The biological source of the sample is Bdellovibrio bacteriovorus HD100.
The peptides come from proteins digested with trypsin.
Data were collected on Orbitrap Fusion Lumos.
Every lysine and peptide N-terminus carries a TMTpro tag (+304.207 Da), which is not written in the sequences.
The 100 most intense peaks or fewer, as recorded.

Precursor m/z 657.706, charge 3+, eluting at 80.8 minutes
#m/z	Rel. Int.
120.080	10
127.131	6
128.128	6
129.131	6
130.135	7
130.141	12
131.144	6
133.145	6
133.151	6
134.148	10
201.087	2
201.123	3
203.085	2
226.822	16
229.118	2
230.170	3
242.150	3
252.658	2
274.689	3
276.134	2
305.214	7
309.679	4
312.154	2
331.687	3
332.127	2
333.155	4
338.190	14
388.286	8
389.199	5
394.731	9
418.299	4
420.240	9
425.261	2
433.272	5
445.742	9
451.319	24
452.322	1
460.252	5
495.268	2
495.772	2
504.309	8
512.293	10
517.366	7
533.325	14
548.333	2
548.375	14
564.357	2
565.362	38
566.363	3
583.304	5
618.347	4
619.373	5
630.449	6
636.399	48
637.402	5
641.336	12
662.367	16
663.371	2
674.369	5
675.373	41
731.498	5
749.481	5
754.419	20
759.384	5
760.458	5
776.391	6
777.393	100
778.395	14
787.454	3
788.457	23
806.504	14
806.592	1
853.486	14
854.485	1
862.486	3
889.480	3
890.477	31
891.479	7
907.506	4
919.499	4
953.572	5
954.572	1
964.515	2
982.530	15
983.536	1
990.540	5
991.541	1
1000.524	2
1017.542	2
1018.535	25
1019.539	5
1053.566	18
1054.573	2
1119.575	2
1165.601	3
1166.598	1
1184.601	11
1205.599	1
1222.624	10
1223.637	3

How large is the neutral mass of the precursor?
Neutral mass: 1970.096 Da; formula: (m/z − 1.00728) × 3.

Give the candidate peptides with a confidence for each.
DLEDLQFGIANK (prob. 99%)

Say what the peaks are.
777.39 b4; 636.40 y3; 565.36 y2; 890.48 b5; 1018.54 b6; 451.32 y1; 662.37 b3; 806.50 y5; 533.33 b2; 778.40 b4 13C; 130.14 reporter ion; 1222.62 b8; 120.08 imm. F; 134.15 reporter ion; 420.24 b1; 130.14 reporter ion; 305.21 intact tag; 891.48 b5 13C; 133.15 reporter ion; 129.13 reporter ion; 133.15 reporter ion; 131.14 reporter ion; 128.13 reporter ion; 127.13 reporter ion; 953.57 y6; 749.48 y4; 1019.54 b6 13C; 637.40 y3 13C; 759.38 b4-H2O; 619.37 y3-NH3; 333.16 int QFG; 862.49 a5; 242.15 int LQ; 1223.64 b8 13C; 201.12 int DL-CO; 566.36 y2 13C; 1165.60 b7; 548.33 y2-NH3; 663.37 b3 13C; 1000.52 b6-H2O; 229.12 int DL; 276.13 int QF; 1205.60 b8-NH3; 1166.60 b7 13C; 452.32 y1 13C; 954.57 y6 13C
Looks chimeric with: GAANGLMAEVLESHIR/3 at m/z 658.02, with 425.26 y3; 433.27 b2; 504.31 b3; 512.29 y4; 641.34 y5; 675.37 b5; 754.42 y6; 788.46 b6; 853.49 y7; 919.50 b7; 982.53 y8; 990.54 b8; 1053.57 y9; 1119.58 b9; 1184.60 y10